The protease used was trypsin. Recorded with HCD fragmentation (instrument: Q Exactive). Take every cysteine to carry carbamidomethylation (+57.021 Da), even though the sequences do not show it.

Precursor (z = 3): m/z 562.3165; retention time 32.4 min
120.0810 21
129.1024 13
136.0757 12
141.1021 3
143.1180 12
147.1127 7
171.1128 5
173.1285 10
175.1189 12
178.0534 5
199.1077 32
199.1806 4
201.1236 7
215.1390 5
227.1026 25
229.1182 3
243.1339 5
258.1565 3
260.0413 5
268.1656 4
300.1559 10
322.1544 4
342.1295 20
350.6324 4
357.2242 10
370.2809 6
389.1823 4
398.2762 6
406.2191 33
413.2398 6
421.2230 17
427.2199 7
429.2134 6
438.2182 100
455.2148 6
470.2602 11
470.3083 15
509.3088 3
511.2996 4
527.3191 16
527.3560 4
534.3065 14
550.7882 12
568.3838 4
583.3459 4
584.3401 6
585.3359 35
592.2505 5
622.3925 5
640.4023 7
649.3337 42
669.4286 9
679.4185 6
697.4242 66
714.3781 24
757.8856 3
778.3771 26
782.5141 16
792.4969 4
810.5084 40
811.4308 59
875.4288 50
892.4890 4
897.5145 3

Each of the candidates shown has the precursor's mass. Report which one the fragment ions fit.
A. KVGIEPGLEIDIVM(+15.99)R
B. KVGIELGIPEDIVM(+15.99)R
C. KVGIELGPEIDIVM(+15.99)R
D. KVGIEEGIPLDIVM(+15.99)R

B
Matched b and y ion counts: 7 for A, 13 for B, 9 for C and 7 for D.

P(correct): 99%
Peak assignments: 438.2182: y7++, 697.4242: b7+, 811.4308: y7-CH4SO+, 875.4288: y7+, 649.3337: y5+, 810.5084: b8+, 585.3359: y5-CH4SO+, 406.2191: y7-CH4SO++, 199.1077: int(PE-CO), 778.3771: y6+, 227.1026: int(PE), 714.3781: y6-CH4SO+, 342.1295: int(PED), 421.2230: y3+, 527.3191: b5+, 782.5141: a8+, 470.3083: y4-CH4SO+, 534.3065: y4+, 175.1189: y1+, 143.1180: int(GI-CO), 300.1559: int(GIE), 357.2242: y3-CH4SO+, 669.4286: a7+, 201.1236: int(DI-CO), 640.4023: b6+, 398.2762: b4+, 429.2134: y7-H2O++, 679.4185: b7-H2O+, 455.2148: int(IPED), 413.2398: int(GIEL), 370.2809: a4+, 215.1390: int(IE-CO), 243.1339: int(IE), 171.1128: int(GI), 622.3925: b6-H2O+, 322.1544: y2+, 792.4969: b8-H2O+, 268.1656: b3-NH3+, 229.1182: int(DI), 509.3088: b5-H2O+, 258.1565: y2-CH4SO+